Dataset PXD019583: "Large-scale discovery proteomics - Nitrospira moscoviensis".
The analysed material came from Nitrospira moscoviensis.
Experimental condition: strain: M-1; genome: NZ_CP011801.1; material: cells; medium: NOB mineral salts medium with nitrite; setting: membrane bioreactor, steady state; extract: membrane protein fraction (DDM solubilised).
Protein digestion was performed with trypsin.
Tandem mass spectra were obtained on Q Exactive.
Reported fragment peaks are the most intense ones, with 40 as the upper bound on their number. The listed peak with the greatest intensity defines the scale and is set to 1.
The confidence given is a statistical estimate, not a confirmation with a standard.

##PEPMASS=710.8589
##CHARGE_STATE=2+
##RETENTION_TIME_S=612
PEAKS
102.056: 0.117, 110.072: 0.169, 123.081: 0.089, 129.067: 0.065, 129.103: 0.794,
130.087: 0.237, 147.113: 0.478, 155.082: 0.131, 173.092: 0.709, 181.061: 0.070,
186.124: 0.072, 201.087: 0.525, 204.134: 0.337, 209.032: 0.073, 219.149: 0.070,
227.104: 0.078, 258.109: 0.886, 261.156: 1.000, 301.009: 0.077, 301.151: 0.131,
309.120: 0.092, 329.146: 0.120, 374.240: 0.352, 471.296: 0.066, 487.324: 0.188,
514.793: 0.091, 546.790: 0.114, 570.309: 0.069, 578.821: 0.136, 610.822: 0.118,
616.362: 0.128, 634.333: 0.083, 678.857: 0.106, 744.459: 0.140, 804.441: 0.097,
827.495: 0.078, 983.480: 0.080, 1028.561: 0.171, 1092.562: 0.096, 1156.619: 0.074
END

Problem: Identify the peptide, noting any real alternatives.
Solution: AEGASNM(ox)KELLGGK
Estimated confidence: confident

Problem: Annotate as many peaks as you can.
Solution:
imm. E	102.056
internal GA	129.067
y1-H2O	129.103
y1-NH3	130.087
y1	147.113
a2	173.092
y2-H2O	186.124
b2	201.087
y2	204.134
b3	258.109
y3	261.156
a4	301.151
b4	329.146
y4	374.240
y5	487.324
y10-CH4SO^2+	514.793
y10^2+	546.790
y12-CH4SO^2+	578.821
y12^2+	610.822
y6	616.362
precursor-CH4SO^2+	678.857
y7	744.459
y8-CH4SO	827.495
b10-CH4SO	983.480

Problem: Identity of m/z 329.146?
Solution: Identity of m/z 329.146: b4 - the first 4 residues (AEGA), charge 1+.

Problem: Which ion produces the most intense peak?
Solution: At m/z 261.156 the ion is y3, which denotes the last 3 residues (GGK), charge 1+.

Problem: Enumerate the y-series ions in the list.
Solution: y1, y2, y3, y4, y5, y6, y7, y10 and y12.

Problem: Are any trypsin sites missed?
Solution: 1, namely after K8.